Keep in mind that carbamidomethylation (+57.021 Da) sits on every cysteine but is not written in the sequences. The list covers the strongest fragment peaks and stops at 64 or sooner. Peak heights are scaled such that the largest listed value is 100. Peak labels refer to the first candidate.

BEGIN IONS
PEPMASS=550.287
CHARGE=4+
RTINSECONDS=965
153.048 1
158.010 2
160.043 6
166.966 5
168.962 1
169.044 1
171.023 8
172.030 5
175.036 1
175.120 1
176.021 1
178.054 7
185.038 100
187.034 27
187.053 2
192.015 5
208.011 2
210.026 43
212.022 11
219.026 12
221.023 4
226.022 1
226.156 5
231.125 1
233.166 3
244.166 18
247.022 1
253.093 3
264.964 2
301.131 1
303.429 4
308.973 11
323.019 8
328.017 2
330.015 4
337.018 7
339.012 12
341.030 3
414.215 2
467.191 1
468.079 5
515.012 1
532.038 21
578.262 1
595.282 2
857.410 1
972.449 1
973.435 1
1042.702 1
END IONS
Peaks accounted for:
* 244.166 = y2+ +PK
* 595.282 = b5+
* 226.156 = y2-H2O+
* 578.262 = b5-NH3+
Suggested sequence: KVDHDKFLDDAEKHYLPK - 0.60
Neutral mass: 2197.119 Da

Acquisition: Enzymatic digestion was performed using trypsin. Run on Q Exactive HF, fragmented with HCD.